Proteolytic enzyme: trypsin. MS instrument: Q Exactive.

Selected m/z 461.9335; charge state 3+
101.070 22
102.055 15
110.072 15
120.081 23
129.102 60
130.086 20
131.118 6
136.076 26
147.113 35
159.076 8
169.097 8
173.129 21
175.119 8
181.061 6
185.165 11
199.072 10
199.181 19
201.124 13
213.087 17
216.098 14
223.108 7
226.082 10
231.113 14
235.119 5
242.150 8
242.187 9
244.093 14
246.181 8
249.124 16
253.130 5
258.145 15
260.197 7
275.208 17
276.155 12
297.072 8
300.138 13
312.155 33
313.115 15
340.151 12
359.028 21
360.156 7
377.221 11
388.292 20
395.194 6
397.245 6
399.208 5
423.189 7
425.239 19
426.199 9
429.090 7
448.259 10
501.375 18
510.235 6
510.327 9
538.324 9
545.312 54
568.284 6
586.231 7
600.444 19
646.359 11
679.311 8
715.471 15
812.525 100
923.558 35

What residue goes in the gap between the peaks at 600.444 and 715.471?
gap=115.027; residue=aspartate (D); residue mass=115.027

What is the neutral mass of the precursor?
Neutral mass = 3 × (m/z − 1.00728) = 1382.779 Da.

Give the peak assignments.
147.113 y1, 275.208 y2, 388.292 y3, 501.375 y4, 600.444 y5, 715.471 y6, 812.525 y7, 244.093 b2, 129.102 y1-H2O, 130.086 y1-NH3, 923.558 y8-NH3, 226.082 b2-H2O, 313.115 b3-H2O, 426.199 b4-H2O, 216.098 a2, 312.155 int(PDV), 425.239 int(PDVI), 538.324 int(PDVIL), 101.070 Imm-Q, 102.055 Imm-E

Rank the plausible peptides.
NESLQPDVILKK
Estimated confidence: confident
Alternative assignments: -

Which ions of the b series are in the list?
b2.

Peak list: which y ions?
y1, y2, y3, y4, y5, y6 and y7.

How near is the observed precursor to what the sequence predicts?
Compared with the calculated m/z (461.9329), the error amounts to +1.3 ppm.

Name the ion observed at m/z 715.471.
The peak at m/z 715.471 comes from y6, that is, the last 6 residues (DVILKK), charge 1+.